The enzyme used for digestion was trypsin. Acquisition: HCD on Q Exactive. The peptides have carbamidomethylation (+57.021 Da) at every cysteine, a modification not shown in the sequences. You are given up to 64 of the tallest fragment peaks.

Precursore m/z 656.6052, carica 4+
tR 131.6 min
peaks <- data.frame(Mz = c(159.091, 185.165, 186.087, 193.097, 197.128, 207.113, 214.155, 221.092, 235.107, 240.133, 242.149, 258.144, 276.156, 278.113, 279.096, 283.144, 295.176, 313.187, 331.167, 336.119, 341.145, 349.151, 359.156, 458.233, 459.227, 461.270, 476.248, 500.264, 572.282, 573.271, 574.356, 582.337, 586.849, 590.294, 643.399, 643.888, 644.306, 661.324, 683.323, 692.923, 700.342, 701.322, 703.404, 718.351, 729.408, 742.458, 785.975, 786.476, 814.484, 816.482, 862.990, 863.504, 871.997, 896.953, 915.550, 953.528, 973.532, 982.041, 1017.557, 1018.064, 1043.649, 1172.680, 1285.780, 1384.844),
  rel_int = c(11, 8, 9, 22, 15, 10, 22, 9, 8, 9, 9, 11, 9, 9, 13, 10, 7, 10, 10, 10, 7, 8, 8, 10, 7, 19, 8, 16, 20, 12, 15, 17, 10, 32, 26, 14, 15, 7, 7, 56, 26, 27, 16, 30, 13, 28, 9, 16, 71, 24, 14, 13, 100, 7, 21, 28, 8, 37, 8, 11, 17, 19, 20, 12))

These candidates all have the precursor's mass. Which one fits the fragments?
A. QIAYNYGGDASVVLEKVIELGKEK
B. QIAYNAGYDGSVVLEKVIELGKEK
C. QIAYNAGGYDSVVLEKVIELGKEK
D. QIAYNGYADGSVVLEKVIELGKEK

Answer: B

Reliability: near certain
Marked peaks:
mz,ion
186.087,int. NA
193.097,int. GY-CO
207.113,int. AY-CO
214.155,a2+
221.092,int. GY
235.107,int. AY
242.149,b2+
258.144,y2-H2O+
276.156,y2+
278.113,int. YN
279.096,int. YD
295.176,b3-H2O+
313.187,b3+
336.119,int. GYD
349.151,int. AYN
359.156,int. DGSV
458.233,b4-H2O+
459.227,b4-NH3+
461.270,y4+
476.248,b4+
572.282,b5-H2O+
573.271,b5-NH3+
574.356,y5+
586.849,y10++
590.294,b5+
643.399,y11++
644.306,b6-NH3+
661.324,b6+
692.923,y12++
700.342,b7-H2O+
701.322,b7-NH3+
703.404,y6+
718.351,b7+
742.458,y13++
785.975,y14++
786.476,y14++ 13C
814.484,y15++
816.482,y7+
862.990,y16-H2O++
871.997,y16++
915.550,y8+
953.528,y17++
973.532,y18-NH3++
982.041,y18++
1017.557,y19++
1018.064,y19++ 13C
1043.649,y9+
1172.680,y10+
1285.780,y11+
1384.844,y12+